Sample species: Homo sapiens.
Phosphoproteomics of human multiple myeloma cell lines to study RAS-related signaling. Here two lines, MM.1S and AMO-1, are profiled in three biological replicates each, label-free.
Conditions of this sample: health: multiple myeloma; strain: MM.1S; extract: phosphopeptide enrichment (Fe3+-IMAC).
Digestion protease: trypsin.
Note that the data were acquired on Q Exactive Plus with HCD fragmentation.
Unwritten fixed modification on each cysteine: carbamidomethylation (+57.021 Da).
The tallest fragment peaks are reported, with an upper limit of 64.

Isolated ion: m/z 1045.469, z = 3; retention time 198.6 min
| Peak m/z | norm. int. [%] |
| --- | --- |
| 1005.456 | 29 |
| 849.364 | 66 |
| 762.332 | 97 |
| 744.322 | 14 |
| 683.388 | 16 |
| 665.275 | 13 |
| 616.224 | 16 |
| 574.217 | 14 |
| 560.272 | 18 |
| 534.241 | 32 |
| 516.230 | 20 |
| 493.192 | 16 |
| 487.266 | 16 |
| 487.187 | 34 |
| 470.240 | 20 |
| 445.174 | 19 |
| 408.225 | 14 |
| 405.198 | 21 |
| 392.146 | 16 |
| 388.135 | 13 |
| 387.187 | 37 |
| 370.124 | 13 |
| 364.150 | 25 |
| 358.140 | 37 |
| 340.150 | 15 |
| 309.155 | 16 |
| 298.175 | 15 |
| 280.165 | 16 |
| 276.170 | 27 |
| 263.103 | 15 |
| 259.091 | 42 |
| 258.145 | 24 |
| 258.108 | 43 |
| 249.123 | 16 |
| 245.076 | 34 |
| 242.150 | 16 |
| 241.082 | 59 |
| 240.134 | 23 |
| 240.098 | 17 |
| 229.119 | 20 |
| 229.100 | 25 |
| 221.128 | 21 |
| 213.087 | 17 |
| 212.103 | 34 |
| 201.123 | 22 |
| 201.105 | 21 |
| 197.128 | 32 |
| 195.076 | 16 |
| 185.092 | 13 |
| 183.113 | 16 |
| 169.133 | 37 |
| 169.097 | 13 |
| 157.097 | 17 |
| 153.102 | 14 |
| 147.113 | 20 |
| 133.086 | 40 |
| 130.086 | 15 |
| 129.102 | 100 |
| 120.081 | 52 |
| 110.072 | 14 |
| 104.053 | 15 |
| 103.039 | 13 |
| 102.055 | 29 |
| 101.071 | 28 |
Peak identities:
147.113	y1+
405.198	y3+
534.241	y4+
665.275	y5+
762.332	y6+
849.364	y7+
1005.456	y9+
276.170	b2+
129.102	y1-H2O+
130.086	y1-NH3+
258.145	y2-H2O+
387.187	y3-H2O+
516.230	y4-H2O+
744.322	y6-H2O+
487.266	b4-H3PO4+
683.388	b6-H3PO4+
280.165	int. PVT-H2O
298.175	int. PVT
358.140	int. PME
364.150	int. TFD
370.124	int. EEE-H2O
388.135	int. EEE
392.146	int. FDE
445.174	int. SPME
487.187	int. PMEE
493.192	int. TFDE
560.272	int. PVTFD
616.224	int. PMEEE
101.071	Q immonium
102.055	E immonium
104.053	M immonium
120.081	F immonium
ID: FKT(+79.97)QPVTFDEIQEVEEEGVSPMEEEK
Probability: 80%
Competing matches: FKTQPVT(+79.97)FDEIQEVEEEGVSPMEEEK (5%)
From protein: Uncharacterized protein C11orf96 (C11orf96, Q7Z7L8)
Measured neutral mass: 3133.385 Da